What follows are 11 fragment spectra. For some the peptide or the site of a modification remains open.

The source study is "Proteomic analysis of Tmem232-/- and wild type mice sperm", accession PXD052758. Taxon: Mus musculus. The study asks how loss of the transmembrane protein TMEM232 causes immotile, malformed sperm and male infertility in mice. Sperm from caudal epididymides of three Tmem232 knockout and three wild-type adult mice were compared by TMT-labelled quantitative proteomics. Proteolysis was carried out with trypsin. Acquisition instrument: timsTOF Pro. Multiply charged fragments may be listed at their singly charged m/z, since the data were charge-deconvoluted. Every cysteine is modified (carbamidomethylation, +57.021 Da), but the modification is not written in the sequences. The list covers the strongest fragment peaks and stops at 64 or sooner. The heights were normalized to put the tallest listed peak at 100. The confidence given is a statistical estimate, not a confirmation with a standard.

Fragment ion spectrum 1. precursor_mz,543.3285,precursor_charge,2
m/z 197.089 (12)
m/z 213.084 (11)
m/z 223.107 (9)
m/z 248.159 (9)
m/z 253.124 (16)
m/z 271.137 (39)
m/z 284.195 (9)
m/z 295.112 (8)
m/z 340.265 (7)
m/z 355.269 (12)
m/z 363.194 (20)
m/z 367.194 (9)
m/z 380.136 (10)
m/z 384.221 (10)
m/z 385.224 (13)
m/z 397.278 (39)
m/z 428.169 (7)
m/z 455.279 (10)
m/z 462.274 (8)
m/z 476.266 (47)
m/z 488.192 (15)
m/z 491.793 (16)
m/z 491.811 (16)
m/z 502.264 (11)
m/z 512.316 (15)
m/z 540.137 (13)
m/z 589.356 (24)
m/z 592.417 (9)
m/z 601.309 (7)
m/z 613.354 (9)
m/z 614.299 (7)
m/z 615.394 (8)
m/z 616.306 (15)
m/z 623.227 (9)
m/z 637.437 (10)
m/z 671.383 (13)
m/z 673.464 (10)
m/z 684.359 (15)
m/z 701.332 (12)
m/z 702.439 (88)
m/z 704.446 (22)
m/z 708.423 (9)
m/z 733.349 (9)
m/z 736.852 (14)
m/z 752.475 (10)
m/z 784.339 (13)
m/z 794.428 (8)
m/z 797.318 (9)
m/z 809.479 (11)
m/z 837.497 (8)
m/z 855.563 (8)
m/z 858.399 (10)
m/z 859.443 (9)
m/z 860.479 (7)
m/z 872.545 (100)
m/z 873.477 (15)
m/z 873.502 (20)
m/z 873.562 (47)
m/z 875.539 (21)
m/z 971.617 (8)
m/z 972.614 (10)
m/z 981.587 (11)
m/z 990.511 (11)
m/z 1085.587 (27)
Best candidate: NVGLLLIDTK
How sure: 99%
Close rivals: none
Mods: none
Explained intensity: 40%
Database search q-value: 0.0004
Marked peaks: 197.09 is b2-NH3, 248.16 is y2, 271.14 is b3, 284.20 is internal-GLL, 363.19 is y3, 367.19 is b4-NH3, 384.22 is b4, 397.28 is internal-GLLL, 476.27 is y4, 589.36 is y5, 702.44 is y6, 872.55 is y8, 971.62 is y9

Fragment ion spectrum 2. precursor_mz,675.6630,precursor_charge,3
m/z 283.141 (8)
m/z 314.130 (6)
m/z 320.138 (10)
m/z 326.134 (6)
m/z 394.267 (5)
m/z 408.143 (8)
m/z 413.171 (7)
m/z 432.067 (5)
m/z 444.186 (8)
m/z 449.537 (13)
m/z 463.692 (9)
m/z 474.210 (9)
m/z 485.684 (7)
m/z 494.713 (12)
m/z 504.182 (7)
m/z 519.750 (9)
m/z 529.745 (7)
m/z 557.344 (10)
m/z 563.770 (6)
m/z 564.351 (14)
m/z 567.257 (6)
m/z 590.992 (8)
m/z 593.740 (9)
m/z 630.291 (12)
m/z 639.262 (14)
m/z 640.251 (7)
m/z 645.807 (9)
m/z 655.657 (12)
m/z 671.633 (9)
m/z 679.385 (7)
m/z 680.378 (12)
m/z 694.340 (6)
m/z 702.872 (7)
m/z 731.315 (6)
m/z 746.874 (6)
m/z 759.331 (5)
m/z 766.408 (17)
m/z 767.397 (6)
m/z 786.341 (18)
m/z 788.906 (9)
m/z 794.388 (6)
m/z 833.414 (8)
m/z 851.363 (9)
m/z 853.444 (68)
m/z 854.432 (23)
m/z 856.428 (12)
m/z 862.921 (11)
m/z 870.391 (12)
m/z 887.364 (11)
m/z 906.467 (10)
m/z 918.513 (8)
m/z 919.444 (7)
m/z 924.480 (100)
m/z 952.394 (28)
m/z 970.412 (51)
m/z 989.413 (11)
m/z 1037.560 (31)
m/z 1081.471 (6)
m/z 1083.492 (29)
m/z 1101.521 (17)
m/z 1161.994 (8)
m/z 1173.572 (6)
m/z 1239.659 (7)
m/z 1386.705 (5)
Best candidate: HSHNYFTTLASSDYLLR
How sure: 99%
Close rivals: none
Mods: none
Explained intensity: 54%
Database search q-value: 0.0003
Marked peaks: 320.14 is b5++, 444.19 is b7++, 494.71 is b8++, 564.35 is y4, 630.29 is b11++, 639.26 is b5, 679.39 is y5, 731.32 is b13++, 766.41 is y6, 786.34 is b6, 853.44 is y7, 887.36 is b7, 906.47 is y8-H2O, 924.48 is y8, 970.41 is b8-H2O, 1037.56 is y9, 1083.49 is b9-H2O, 1101.52 is b9, 1239.66 is y11, 1386.71 is y12

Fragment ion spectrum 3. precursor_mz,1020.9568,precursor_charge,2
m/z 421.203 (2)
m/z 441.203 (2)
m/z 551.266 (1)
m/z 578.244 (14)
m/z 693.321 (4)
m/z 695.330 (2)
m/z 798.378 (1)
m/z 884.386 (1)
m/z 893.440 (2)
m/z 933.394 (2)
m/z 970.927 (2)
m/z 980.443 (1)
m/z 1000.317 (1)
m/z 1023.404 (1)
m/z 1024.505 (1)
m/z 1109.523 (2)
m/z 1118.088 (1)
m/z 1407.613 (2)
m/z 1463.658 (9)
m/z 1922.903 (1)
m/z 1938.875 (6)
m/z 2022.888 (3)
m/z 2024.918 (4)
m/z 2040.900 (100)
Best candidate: TPSYEPQETDSLGQMETK
How sure: 60%
Close rivals: another sequence or form, 40%
Marked peaks: 578.24 is b5, 693.32 is y6, 893.44 is y8, 1109.52 is y10, 1463.66 is y13, 2040.90 is precursor

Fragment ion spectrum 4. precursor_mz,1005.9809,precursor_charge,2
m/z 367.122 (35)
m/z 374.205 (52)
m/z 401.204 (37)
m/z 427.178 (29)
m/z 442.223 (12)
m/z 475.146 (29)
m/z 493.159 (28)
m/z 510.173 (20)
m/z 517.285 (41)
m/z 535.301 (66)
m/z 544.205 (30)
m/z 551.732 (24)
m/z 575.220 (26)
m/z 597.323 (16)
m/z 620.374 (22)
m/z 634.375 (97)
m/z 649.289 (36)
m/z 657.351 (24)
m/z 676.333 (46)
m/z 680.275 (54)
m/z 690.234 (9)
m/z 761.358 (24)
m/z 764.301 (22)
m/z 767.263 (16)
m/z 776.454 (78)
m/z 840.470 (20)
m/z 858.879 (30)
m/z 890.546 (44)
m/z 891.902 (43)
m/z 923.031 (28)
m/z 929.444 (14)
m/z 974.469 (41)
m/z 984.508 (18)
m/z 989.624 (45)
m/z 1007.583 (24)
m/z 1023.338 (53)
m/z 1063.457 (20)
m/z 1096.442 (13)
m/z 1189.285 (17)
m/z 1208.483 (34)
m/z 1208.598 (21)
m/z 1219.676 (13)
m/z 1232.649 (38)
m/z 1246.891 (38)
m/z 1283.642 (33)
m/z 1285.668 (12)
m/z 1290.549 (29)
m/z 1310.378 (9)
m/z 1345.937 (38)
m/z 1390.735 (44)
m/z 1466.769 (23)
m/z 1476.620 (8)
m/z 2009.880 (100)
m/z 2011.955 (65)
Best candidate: M(ox)ESEQSADEVLAAVSTSLK
How sure: 90%
Close rivals: none
Mods: oxidation on M1
Explained intensity: 28%
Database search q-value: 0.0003
Marked peaks: 475.15 is b4-H2O, 493.16 is b4, 517.29 is y5-H2O, 535.30 is y5, 634.38 is y6, 690.23 is b6-H2O, 776.45 is y8, 1023.34 is b9, 1232.65 is y12, 1285.67 is y13-H2O, 1390.74 is y14, 1476.62 is b14

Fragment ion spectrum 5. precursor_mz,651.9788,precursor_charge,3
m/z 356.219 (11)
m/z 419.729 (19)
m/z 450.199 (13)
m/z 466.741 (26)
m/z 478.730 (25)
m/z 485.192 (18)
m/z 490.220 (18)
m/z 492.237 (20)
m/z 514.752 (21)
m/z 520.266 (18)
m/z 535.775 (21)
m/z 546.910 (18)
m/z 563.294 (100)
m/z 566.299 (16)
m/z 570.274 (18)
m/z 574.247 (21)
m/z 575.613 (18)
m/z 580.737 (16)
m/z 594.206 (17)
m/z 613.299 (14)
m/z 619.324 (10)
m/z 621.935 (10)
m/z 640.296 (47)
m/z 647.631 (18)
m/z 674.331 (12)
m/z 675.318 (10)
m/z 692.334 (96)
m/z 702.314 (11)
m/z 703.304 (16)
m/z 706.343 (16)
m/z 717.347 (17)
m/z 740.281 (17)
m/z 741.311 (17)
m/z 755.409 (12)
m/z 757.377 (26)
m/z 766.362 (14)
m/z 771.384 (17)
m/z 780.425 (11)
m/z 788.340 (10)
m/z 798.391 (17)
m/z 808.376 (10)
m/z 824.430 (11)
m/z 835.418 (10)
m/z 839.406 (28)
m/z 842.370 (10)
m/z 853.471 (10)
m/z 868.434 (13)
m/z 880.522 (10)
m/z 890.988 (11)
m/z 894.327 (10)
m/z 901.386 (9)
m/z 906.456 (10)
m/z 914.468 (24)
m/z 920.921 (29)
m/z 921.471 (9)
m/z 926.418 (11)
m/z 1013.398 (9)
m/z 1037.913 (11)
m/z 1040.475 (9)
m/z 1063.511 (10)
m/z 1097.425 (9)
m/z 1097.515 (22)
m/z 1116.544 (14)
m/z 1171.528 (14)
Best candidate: LTNFHGLMNSFEQYPR
How sure: 99%
Close rivals: none
Mods: none
Explained intensity: 33%
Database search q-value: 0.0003
Marked peaks: 514.75 is b9++, 563.29 is y4, 613.30 is b5, 674.33 is y5-H2O, 675.32 is y5-NH3, 692.33 is y5, 839.41 is y6, 914.47 is b8, 920.92 is y15++, 1040.48 is y8, 1097.52 is b10-H2O, 1171.53 is y9

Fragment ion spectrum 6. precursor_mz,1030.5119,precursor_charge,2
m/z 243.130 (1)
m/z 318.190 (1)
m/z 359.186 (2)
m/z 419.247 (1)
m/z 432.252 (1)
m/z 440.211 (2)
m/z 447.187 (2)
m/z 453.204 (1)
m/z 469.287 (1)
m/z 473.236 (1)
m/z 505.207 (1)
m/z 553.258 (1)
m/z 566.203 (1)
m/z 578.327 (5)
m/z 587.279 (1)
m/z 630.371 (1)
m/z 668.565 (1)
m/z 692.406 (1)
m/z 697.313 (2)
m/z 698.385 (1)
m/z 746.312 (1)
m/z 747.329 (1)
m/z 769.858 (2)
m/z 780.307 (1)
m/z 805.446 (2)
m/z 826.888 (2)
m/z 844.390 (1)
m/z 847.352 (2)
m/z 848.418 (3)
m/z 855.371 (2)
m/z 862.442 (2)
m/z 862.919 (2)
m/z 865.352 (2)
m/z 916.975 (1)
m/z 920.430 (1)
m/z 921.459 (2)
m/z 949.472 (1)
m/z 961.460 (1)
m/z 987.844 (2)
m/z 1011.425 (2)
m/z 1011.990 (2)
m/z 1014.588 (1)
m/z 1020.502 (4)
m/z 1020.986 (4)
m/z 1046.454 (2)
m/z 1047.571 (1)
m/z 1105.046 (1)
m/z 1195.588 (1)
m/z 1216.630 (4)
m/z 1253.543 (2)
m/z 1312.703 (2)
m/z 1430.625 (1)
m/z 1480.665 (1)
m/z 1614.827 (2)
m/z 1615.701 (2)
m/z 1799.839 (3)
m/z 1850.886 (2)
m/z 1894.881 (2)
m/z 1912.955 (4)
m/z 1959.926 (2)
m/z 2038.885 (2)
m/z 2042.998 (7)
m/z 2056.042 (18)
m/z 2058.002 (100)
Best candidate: FPNVEEQSDSPSIQLLEK
How sure: 90%
Close rivals: none
Mods: none
Explained intensity: 7%
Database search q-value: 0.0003
Marked peaks: 587.28 is b5, 630.37 is y5, 844.39 is b7, 1014.59 is y9, 1046.45 is b9, 1216.63 is y11, 1430.63 is b13, 1912.96 is y17

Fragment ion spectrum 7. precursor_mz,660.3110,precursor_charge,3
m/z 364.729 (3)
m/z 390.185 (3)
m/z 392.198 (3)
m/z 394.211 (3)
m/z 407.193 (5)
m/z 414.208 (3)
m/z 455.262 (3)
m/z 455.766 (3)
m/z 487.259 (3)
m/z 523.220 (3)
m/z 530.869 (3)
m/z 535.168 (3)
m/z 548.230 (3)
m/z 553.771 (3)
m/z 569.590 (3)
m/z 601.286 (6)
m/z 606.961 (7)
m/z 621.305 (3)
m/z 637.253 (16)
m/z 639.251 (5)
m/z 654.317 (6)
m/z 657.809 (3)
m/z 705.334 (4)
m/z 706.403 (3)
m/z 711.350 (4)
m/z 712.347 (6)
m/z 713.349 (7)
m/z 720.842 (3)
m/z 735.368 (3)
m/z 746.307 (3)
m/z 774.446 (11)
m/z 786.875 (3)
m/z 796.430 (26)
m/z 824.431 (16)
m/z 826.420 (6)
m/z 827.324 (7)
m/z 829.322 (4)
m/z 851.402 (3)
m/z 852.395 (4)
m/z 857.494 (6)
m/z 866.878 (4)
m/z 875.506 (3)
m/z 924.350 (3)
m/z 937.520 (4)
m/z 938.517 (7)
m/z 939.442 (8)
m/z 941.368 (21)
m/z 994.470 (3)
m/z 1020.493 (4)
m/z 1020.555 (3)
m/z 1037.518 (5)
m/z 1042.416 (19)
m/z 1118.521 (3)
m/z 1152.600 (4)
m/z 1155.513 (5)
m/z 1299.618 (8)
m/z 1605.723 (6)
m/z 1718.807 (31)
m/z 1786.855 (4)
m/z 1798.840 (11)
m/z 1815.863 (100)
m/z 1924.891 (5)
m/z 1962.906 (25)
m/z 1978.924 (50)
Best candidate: MDIEAYFERIGYQSTR
How sure: 90%
Close rivals: none
Mods: none
Explained intensity: 7%
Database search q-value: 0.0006
Marked peaks: 654.32 is y5, 711.35 is y6, 824.43 is y7, 852.40 is b14++, 1155.51 is b9, 1786.86 is b15-H2O

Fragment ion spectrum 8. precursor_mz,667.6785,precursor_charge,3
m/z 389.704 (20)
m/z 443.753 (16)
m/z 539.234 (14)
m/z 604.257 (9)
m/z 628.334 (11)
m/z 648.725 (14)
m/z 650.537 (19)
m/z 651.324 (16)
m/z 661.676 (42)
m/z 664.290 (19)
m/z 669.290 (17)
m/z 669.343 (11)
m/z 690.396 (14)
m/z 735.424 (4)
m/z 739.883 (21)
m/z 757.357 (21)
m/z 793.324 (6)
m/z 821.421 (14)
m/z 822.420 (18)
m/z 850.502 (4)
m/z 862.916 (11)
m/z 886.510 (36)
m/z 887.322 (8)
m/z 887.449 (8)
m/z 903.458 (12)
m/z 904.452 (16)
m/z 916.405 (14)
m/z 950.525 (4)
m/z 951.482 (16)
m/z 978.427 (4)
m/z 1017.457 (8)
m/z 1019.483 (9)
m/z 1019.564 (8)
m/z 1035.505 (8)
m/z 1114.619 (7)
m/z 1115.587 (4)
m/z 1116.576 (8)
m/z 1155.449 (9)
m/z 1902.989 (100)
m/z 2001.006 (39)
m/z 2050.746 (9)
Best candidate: VPYYNIHPMPVHLHQR
How sure: 90%
Close rivals: none
Mods: none
Explained intensity: 24%
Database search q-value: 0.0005
Marked peaks: 443.75 is y7++, 661.68 is precursor-H2O+++, 739.88 is y12++, 821.42 is y13++, 886.51 is y7, 887.45 is b7, 951.48 is y15++

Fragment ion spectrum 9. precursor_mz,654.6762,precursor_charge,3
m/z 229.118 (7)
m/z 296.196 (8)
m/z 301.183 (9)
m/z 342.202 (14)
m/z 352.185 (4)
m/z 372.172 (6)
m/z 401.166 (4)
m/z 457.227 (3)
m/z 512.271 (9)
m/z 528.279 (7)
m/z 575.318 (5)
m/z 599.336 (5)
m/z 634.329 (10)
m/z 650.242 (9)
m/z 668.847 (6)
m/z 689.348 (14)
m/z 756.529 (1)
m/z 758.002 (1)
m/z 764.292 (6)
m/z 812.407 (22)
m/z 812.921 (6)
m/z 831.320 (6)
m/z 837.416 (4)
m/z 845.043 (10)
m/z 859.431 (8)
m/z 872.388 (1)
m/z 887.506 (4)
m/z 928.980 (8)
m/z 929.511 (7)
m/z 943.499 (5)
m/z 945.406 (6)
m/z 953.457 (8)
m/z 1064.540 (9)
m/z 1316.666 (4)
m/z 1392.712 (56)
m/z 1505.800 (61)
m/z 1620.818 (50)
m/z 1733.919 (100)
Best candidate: DILDIGASILNKEEEFR
How sure: 90%
Close rivals: none
Mods: none
Explained intensity: 65%
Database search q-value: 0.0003
Marked peaks: 229.12 is b2, 342.20 is b3, 457.23 is b4, 812.41 is b15-NH3++, 837.42 is y6, 1064.54 is y8, 1392.71 is y12, 1505.80 is y13, 1620.82 is y14, 1733.92 is y15

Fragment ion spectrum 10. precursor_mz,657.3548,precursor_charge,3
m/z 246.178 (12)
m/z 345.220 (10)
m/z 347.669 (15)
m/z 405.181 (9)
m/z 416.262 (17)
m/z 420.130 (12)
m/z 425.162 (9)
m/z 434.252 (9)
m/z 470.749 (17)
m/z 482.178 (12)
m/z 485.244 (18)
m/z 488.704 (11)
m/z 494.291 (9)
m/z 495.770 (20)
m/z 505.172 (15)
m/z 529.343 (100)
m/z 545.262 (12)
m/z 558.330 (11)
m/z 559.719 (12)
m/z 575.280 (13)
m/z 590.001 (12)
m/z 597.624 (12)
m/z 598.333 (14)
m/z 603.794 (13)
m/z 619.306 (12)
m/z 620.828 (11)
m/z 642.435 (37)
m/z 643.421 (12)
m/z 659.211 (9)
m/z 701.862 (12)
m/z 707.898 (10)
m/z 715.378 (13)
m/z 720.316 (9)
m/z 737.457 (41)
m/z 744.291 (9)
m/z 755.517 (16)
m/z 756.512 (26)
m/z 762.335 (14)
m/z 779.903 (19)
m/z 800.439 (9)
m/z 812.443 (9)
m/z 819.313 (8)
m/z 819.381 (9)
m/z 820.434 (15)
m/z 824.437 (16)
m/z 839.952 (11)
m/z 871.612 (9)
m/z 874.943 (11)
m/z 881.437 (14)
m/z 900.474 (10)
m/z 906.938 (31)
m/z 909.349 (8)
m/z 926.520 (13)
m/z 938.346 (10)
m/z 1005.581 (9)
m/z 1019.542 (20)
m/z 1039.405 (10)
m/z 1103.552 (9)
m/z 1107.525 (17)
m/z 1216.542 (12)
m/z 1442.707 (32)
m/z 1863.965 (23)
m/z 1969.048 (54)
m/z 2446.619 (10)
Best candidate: YKEHPEALSCLLLQLR
How sure: 90%
Close rivals: none
Mods: only the fixed ones
Explained intensity: 19%
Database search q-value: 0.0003
Marked peaks: 416.26 is y3, 529.34 is y4, 558.33 is y9++, 642.44 is y5, 755.52 is y6, 839.95 is y14++

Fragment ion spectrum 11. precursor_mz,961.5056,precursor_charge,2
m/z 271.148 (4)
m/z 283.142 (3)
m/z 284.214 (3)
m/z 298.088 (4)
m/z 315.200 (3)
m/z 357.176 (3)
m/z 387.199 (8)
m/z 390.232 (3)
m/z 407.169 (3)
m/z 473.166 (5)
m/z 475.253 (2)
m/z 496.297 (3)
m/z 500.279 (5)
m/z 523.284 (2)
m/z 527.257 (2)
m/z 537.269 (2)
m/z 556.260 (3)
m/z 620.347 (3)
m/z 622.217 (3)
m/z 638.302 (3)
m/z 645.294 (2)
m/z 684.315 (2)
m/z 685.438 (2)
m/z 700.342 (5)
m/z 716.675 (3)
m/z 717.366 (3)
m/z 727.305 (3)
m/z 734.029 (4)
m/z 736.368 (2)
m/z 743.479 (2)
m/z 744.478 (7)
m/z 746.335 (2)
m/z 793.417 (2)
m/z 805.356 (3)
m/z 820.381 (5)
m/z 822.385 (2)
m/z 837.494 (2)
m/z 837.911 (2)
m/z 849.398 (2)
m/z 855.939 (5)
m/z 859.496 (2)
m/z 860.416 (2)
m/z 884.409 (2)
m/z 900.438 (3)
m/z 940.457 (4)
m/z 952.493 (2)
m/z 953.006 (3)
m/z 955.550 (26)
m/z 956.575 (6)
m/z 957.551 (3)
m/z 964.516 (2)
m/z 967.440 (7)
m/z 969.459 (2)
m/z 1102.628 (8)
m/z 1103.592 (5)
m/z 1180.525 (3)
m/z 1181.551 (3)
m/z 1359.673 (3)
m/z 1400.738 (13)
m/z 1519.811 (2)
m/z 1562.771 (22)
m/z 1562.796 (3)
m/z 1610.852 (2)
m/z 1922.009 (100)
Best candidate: VLFYCHFPDLLLTQR
How sure: 90%
Close rivals: none
Mods: only the fixed ones
Explained intensity: 26%
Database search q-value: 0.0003
Marked peaks: 387.20 is y3-NH3, 500.28 is y4-NH3, 523.28 is b4, 620.35 is y10++, 743.48 is y6, 820.38 is b6, 952.49 is precursor-H2O++, 953.01 is precursor-NH3++, 955.55 is y8, 967.44 is b7, 1102.63 is y9, 1562.77 is y12